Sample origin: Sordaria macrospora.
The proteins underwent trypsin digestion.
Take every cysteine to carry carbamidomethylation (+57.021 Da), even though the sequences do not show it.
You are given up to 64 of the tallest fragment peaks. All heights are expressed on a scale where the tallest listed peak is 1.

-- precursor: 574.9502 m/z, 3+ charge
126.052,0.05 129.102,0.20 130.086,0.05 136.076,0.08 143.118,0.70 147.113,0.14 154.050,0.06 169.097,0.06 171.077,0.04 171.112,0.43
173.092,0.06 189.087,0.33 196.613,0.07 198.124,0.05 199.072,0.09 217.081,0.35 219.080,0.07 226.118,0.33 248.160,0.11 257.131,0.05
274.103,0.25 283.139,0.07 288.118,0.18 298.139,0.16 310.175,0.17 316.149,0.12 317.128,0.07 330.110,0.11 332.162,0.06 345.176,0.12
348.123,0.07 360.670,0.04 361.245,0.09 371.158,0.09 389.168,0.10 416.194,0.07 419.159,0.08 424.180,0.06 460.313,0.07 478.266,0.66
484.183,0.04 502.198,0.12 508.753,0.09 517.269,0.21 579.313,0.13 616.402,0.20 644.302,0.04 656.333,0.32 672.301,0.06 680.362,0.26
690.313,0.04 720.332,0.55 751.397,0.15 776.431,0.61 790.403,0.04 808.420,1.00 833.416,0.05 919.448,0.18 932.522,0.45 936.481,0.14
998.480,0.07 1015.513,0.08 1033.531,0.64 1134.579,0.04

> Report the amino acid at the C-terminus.
Lysine, i.e. K.

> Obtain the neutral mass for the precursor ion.
Using (m/z − 1.00728) × 3, the mass is 1721.829 Da.

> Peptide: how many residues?
17 amino acid residues.

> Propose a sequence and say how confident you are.
AVMSEATPQGATTPAYK, 0.99

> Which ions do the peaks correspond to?
808.420,y8+
143.118,a2+
478.266,y4+
1033.531,y10+
171.112,b2+
226.118,int PQ
680.362,y6+
517.269,y10++
129.102,y1-H2O+
919.448,y9-NH3+
288.118,int SEA
310.175,y2+
751.397,y7+
936.481,y9+
147.113,y1+
579.313,y5+
330.110,int MSE-H2O
389.168,int SEAT
508.753,y10-NH3++
419.159,int MSEA
1015.513,y10-H2O+
136.076,immonium Y
219.080,int MS
283.139,int PQG
348.123,int MSE
672.301,b7-H2O+
169.097,int PA
332.162,int PAY
173.092,int AT
198.124,int PQ-CO
130.086,y1-NH3+
1134.579,y11+
690.313,b7+
790.403,y8-H2O+
Another precursor seems to contribute: SEGVCGVVITK [z=2] - b2+ 217.081, y2+ 248.160, b3+ 274.103, y3+ 361.245, y4+ 460.313, y6+ 616.402, y7+ 776.431, y9+ 932.522